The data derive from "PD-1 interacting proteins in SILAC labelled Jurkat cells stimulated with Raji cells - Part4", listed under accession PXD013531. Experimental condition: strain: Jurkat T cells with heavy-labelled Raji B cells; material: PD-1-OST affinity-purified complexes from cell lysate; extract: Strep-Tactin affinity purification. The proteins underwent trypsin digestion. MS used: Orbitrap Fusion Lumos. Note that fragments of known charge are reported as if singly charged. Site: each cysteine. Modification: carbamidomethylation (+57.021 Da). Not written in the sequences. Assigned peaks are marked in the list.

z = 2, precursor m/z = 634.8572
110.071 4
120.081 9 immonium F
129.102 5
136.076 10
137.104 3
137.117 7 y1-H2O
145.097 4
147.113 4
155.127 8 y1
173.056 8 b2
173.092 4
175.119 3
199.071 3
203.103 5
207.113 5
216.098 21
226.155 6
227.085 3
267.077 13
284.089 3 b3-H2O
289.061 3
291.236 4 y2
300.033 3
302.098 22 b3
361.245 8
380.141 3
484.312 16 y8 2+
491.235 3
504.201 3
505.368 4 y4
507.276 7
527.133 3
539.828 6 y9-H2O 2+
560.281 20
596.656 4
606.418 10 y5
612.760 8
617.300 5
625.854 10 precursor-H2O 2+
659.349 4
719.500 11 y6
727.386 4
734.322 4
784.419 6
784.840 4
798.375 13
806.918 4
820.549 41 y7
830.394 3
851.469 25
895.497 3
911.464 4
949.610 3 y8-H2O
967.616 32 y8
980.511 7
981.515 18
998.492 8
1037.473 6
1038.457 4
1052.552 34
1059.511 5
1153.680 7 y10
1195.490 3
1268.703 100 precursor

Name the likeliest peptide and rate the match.
DGEFTLTTLK[Label:13C(6)15N(2)]K[Label:13C(6)15N(2)]
Probability correct: 99%
Other possibilities: -

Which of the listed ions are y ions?
y1, y2, y4, y5, y6, y7, y8 and y10.

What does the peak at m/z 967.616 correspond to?
The m/z 967.616 peak is y8, meaning the last 8 residues (FTLTTLKK), charge 1+.